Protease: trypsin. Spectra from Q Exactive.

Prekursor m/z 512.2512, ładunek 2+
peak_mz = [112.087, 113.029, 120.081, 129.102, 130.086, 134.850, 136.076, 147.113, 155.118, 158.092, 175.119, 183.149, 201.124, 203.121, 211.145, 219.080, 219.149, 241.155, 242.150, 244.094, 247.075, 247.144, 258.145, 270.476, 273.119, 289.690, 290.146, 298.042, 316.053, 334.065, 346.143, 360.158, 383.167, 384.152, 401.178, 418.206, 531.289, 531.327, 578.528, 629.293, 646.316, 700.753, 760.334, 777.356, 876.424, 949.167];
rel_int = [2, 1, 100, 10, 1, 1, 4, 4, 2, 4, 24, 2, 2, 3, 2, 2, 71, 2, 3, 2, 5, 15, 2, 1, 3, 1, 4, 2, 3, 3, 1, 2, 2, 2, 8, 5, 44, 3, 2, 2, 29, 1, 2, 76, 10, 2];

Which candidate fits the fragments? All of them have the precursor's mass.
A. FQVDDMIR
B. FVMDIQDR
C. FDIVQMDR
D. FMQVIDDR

FVMDIQDR, choice B. b and y ions with a match: 2 for A, 8 for B, 3 for C and 3 for D.

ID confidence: confident, 99%
Matched peaks:
175.119  y1
290.146  y2
418.206  y3
531.289  y4
646.316  y5
777.356  y6
876.424  y7
247.144  b2
158.092  y1-NH3
273.119  y2-NH3
401.178  y3-NH3
629.293  y5-NH3
760.334  y6-NH3
219.149  a2
219.080  int. MD-CO
242.150  int. IQ
244.094  int. QD
247.075  int. MD
346.143  int. VMD
360.158  int. MDI
112.087  immonium R-NH3
120.081  immonium F